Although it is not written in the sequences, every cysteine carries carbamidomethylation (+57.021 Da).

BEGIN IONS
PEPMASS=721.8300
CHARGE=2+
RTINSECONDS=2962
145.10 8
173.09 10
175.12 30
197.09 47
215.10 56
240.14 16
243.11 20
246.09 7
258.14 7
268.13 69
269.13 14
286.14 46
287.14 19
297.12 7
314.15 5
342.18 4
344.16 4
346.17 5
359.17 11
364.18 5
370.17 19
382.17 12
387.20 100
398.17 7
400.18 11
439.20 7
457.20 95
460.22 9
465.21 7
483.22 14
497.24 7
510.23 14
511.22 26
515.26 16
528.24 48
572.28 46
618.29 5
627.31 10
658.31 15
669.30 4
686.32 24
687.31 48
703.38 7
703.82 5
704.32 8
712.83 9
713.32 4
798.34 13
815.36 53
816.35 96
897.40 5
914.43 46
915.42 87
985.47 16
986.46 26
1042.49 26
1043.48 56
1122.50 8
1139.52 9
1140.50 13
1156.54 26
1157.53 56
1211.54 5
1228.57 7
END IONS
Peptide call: [+43.0058]-ATANGAVENGQPDR
How sure: 0.90
Competing matches: none close
Modifications: carbamylation on the N-terminus | Chemical formula: C56H91N21O24 | Monoisotopic mass: 1441.6546 Da | Matched intensity: 35% | From protein: Retinaldehyde dehydrogenase 3 (ALDH1A3, P47895) | Measured neutral mass: 1441.645 Da | Order taken from the database: A1-A3, P12-D13
Fragment annotation: y1 175.12, y3 387.20, y4 515.26, y5 572.28, y6 686.32, y7 815.36, y8 914.43, y9 985.47, y10 1042.49, y11 1156.54, b3 287.14, y3-17 370.17, y6-17 669.30, y7-17 798.34, y8-17 897.40, y11-17 1139.52, b3-18 269.13, p-18^2+ 712.83, p-17^2+ 713.32, int ANG 243.11, int ANGA 314.15, int NGAV 342.18, int TANG 344.16, int GQPD 398.17, int VENG 400.18

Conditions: This one is from Homo sapiens. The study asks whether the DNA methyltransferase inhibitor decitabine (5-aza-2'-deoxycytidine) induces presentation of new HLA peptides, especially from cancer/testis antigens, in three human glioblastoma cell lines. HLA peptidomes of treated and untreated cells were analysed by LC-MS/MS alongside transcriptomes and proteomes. Sample conditions: material: glioblastoma cell line cells. Peptides were fragmented with HCD.